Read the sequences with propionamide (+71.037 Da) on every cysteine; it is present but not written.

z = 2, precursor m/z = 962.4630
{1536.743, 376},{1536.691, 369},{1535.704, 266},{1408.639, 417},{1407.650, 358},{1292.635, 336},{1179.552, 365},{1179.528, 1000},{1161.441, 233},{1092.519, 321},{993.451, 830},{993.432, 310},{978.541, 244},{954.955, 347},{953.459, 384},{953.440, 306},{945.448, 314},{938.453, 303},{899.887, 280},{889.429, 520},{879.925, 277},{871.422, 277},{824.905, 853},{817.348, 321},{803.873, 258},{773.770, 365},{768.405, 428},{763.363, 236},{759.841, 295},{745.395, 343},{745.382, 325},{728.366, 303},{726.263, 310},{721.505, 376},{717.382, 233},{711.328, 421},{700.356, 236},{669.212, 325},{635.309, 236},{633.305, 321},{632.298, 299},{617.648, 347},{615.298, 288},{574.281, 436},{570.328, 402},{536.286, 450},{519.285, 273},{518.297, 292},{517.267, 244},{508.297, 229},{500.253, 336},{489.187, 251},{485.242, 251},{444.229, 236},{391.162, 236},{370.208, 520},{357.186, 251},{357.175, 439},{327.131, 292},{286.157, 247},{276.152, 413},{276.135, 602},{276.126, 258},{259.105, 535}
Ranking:
1. FQIQDISVETEDN(deam)KEK - 0.65
Peak assignments:
| m/z | ion |
|---|---|
| 259.105 | b2-NH3 |
| 276.135 | b2 |
| 276.152 | y2 |
| 357.175 | internal-IQD |
| 370.208 | internal-QIQ |
| 500.253 | b4-NH3 |
| 517.267 | b4 |
| 519.285 | y4 |
| 632.298 | b5 |
| 728.366 | b6-NH3 |
| 745.382 | b6 |
| 759.841 | y13-NH3 2+ |
| 824.905 | y14 2+ |
| 879.925 | y15-H2O 2+ |
| 953.459 | parent-H2O 2+ |
| 993.432 | y8 |
| 1092.519 | y9 |
| 1179.528 | y10 |
| 1292.635 | y11 |
| 1407.650 | y12 |
| 1535.704 | y13 |

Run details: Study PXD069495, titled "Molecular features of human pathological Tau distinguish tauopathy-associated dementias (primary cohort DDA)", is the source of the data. The analysed material came from Homo sapiens. Peptides were generated by digestion with trypsin. Instrument = timsTOF Pro.